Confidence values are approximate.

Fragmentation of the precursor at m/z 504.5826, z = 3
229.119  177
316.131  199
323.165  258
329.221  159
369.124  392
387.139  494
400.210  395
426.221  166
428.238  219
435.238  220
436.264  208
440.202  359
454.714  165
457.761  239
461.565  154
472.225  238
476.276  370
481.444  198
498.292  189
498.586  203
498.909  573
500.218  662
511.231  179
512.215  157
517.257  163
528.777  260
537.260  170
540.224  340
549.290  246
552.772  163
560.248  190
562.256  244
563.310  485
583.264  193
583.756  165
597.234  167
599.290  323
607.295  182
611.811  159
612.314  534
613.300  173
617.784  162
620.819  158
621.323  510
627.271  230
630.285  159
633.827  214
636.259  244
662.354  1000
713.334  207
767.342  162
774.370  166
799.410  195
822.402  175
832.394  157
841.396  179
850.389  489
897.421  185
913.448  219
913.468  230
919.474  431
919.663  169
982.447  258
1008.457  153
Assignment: C(+39.99)KDLVNHWESLK
Confidence in the match: 75%
Alternatives: something unlisted (confidence 25%)
Observed mass: 1510.726 Da
Marked peaks:
229.119	int. DL
316.131	int. WE
323.165	y_5-NH3++
329.221	y_3-H2O+
369.124	b_3-H2O+
387.139	b_3+
400.210	y_6++
472.225	a_4+
476.276	y_4+
498.586	parent-H2O+++
498.909	parent-NH3+++
500.218	b_4+
537.260	int. VNHW
540.224	int. HWES
563.310	y_9++
583.264	b_9++
599.290	b_5+
611.811	y_10-H2O++
612.314	y_10-NH3++
617.784	b_10-H2O++
620.819	y_10++
662.354	y_5+
713.334	b_6+
799.410	y_6+
822.402	a_7+
832.394	b_7-H2O+
850.389	b_7+
913.448	y_7+

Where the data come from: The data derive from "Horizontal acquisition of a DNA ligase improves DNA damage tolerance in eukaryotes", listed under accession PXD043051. Source species: Adineta vaga. Recorded for this sample: material: whole animal soluble protein extract. Digestion enzyme: trypsin. Data acquired on timsTOF Pro.